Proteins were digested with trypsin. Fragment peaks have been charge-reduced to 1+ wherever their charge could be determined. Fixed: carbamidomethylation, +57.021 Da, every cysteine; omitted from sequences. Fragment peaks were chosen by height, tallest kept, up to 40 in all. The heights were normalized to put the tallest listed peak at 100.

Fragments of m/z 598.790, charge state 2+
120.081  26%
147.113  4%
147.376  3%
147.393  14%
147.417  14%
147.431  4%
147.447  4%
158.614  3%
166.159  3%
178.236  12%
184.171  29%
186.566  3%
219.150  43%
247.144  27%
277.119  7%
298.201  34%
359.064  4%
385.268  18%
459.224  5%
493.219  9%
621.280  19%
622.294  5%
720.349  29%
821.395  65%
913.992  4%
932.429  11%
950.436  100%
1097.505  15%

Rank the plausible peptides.
VFETVQCASR [99%]

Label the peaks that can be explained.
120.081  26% Imm-F
147.113  4% unknown
147.376  3% unknown
147.393  14% unknown
147.417  14% unknown
147.431  4% unknown
147.447  4% unknown
158.614  3% unknown
166.159  3% unknown
178.236  12% unknown
184.171  29% unknown
186.566  3% unknown
219.150  43% a2+
247.144  27% b2+
277.119  7% int FE
298.201  34% unknown
359.064  4% unknown
385.268  18% unknown
459.224  5% b4-H2O+
493.219  9% y4+
621.280  19% y5+
622.294  5% unknown
720.349  29% y6+
821.395  65% y7+
913.992  4% unknown
932.429  11% y8-H2O+
950.436  100% y8+
1097.505  15% y9+

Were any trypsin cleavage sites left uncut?
No site was missed.

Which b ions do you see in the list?
b2.

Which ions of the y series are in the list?
y4, y5, y6, y7, y8 and y9.